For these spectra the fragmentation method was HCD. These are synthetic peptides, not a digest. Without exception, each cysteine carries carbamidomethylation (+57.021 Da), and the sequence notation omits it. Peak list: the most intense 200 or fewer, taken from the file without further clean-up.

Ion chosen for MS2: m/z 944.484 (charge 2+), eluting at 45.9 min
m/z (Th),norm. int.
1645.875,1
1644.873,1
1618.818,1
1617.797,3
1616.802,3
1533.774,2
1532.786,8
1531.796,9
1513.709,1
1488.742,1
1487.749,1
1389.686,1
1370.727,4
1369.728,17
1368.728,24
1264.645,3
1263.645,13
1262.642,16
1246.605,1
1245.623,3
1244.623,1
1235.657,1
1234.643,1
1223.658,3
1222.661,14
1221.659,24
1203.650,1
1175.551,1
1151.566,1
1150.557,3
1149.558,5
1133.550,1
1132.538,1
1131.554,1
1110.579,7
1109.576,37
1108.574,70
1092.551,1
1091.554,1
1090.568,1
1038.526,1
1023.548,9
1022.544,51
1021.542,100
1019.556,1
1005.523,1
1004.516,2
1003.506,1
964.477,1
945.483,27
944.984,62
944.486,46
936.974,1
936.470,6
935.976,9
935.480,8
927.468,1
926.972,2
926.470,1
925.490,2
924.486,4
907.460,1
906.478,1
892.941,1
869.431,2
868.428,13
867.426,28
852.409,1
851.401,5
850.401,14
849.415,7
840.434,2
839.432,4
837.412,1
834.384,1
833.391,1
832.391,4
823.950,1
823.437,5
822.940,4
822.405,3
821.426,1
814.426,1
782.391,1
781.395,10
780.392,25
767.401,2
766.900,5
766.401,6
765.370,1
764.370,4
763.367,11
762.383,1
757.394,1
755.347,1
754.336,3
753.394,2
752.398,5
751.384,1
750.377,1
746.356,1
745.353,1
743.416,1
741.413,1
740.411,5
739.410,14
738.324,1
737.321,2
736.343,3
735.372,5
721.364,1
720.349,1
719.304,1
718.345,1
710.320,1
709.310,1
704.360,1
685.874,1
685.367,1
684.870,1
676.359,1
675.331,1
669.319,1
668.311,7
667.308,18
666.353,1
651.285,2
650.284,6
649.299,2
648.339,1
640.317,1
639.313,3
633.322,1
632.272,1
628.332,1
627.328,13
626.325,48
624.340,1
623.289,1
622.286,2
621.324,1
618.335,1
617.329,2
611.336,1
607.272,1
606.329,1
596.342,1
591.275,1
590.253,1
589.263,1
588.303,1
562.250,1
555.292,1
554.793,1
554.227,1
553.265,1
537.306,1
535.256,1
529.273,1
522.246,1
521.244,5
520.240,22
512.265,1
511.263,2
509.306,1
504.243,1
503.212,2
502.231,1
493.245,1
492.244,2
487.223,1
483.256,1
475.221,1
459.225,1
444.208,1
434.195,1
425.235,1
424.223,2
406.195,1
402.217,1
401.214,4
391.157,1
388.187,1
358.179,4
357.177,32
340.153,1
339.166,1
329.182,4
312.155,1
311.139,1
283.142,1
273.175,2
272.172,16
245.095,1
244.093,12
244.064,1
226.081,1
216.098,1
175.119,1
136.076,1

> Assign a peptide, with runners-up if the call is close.
1) NELYFLSPGQLPQEPR (0.99)

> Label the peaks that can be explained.
imm Y at 136.076, y1 at 175.119, a2 at 216.098, b2-H2O at 226.081, b2 at 244.093, b2 iso1 at 245.095, y2 at 272.172, y2 iso1 at 273.175, int PGQ at 283.142, int YF at 311.139, a3 at 329.182, b3-H2O at 339.166, b3-NH3 at 340.153, b3 at 357.177, b3 iso1 at 358.179, int ELY-H2O at 388.187, y3 at 401.214, y3 iso1 at 402.217, int ELY at 406.195, int LYF at 424.223, a4 at 492.244, a4 iso1 at 493.245, b4-H2O at 502.231, b4-NH3 at 503.212, y4-H2O at 511.263, y4-H2O iso1 at 512.265, b4 at 520.240, b4 iso1 at 521.244, b4 iso2 at 522.246, y4 at 529.273, int LYFL at 537.306, int ELYF at 553.265, y10^2 at 554.793, y10^2 iso1 at 555.292, y11^2 at 611.336, y5 at 626.325, y5 iso1 at 627.328, y5 iso2 at 628.332, a5 at 639.313, a5 iso1 at 640.317, b5-H2O at 649.299, b5-NH3 at 650.284, b5-NH3 iso1 at 651.285, b5 at 667.308, b5 iso1 at 668.311, b5 iso2 at 669.319, y12-NH3^2 at 676.359, y12^2 at 684.870, y12^2 iso1 at 685.367, y12^2 iso2 at 685.874, y6 at 739.410, y6 iso1 at 740.411, y6 iso2 at 741.413, a6 at 752.398, y13-H2O^2 at 757.394, b6-H2O at 762.383, b6-NH3 at 763.367, b6-NH3 iso1 at 764.370, b6-NH3 iso2 at 765.370, y13^2 at 766.401, y13^2 iso1 at 766.900, y13^2 iso2 at 767.401, b6 at 780.392, b6 iso1 at 781.395, y14-NH3^2 at 814.426, y14^2 at 822.940, y14^2 iso1 at 823.437, a7 at 839.432, a7 iso1 at 840.434, b7-H2O at 849.415, b7-NH3 at 850.401, b7-NH3 iso1 at 851.401, b7-NH3 iso2 at 852.409, b7 at 867.426, b7 iso1 at 868.428, b7 iso2 at 869.431, y8-H2O at 906.478, y8-NH3 at 907.460, y8 at 924.486, y8 iso1 at 925.490, precursor-H2O^2 at 935.480, precursor-H2O^2 iso1 at 935.976, precursor-H2O^2 iso2 at 936.470, precursor-H2O^2 iso3 at 936.974, precursor^2 at 944.486, precursor^2 iso1 at 944.984, precursor^2 iso2 at 945.483, b8 at 964.477, y9-NH3 at 1004.516, y9-NH3 iso1 at 1005.523, y9 at 1021.542, y9 iso1 at 1022.544, y9 iso2 at 1023.548, y10-H2O at 1090.568, y10-NH3 at 1091.554, y10-NH3 iso1 at 1092.551, y10 at 1108.574, y10 iso1 at 1109.576, y10 iso2 at 1110.579, b10-H2O at 1131.554, b10-NH3 at 1132.538, b10-NH3 iso1 at 1133.550, b10 at 1149.558, b10 iso1 at 1150.557, b10 iso2 at 1151.566, y11-H2O at 1203.650, y11 at 1221.659, y11 iso1 at 1222.661, y11 iso2 at 1223.658, a11 at 1234.643, a11 iso1 at 1235.657, b11-H2O at 1244.623, b11-NH3 at 1245.623, b11 at 1262.642, b11 iso1 at 1263.645, b11 iso2 at 1264.645, y12 at 1368.728, y12 iso1 at 1369.728, y12 iso2 at 1370.727, b13 at 1487.749, b13 iso1 at 1488.742, y13 at 1531.796, y13 iso1 at 1532.786, b14 at 1616.802, b14 iso1 at 1617.797, y14 at 1644.873, y14 iso1 at 1645.875

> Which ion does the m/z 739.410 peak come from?
At m/z 739.410: y6, corresponding to the last 6 residues (LPQEPR), charge 1+.

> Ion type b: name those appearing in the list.
b2, b3, b4, b5, b6, b7, b8, b10, b11, b13 and b14.

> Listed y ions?
y1, y2, y3, y4, y5, y6, y8, y9, y10, y11, y12, y13 and y14.